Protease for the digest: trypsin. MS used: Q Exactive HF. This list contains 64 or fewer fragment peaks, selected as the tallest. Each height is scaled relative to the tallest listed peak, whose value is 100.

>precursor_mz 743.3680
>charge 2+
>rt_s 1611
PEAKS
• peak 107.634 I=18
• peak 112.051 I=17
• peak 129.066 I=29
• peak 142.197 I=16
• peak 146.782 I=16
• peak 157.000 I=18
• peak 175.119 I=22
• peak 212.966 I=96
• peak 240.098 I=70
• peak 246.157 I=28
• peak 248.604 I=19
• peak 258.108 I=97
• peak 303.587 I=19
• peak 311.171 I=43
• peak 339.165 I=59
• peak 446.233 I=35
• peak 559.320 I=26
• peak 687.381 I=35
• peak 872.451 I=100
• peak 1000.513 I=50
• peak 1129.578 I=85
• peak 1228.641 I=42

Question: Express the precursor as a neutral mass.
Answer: 1484.721 Da = 2 × (m/z − 1.00728).

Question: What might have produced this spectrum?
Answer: EQVEQGQQLAEAR
Confidence in the match: secure, 99%

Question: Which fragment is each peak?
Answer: 175.119 -> y1, 246.157 -> y2, 446.233 -> y4, 559.320 -> y5, 687.381 -> y6, 872.451 -> y8, 1000.513 -> y9, 1129.578 -> y10, 1228.641 -> y11, 258.108 -> b2, 240.098 -> b2-H2O, 339.165 -> b3-H2O

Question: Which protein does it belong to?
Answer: FYVE and coiled-coil domain autophagy adaptor 1 (FYCO1, A0AAA9SH98), residues 694 to 706.

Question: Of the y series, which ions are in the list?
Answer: y1, y2, y4, y5, y6, y8, y9, y10 and y11.

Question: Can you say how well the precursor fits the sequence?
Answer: The calculated m/z equals 743.3682; accordingly, the error equals -0.3 ppm.

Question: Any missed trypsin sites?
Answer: None were missed.